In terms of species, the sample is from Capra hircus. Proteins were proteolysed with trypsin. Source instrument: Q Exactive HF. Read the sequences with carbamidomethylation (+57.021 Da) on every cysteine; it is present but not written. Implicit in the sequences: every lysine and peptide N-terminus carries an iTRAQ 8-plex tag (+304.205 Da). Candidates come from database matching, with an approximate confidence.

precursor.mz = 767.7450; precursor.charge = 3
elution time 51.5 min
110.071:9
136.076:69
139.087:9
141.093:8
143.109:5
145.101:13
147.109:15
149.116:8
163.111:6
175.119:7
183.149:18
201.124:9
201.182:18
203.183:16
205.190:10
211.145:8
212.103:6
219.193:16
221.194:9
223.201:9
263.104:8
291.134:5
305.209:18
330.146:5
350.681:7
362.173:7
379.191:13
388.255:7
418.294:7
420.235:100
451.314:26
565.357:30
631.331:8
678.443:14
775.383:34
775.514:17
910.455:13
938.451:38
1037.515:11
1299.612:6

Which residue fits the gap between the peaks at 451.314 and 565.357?
The difference is 114.043, which corresponds to asparagine (N), residue mass 114.043.

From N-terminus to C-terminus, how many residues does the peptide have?
Residue count: 15.

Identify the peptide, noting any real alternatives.
DPNSGYVFDLNPLNK
Match confidence: confident, 99%

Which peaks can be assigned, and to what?
y(1) 451.314
y(2) 565.357
y(3) 678.443
y(4)^2 388.255
b(1) 420.235
b(3) 631.331
b(5) 775.383
b(6) 938.451
b(7) 1037.515
b(9) 1299.612
a(6) 910.455
internal PL-CO 183.149
internal PL 211.145
internal PN 212.103
immonium Y 136.076
tag ion 305.209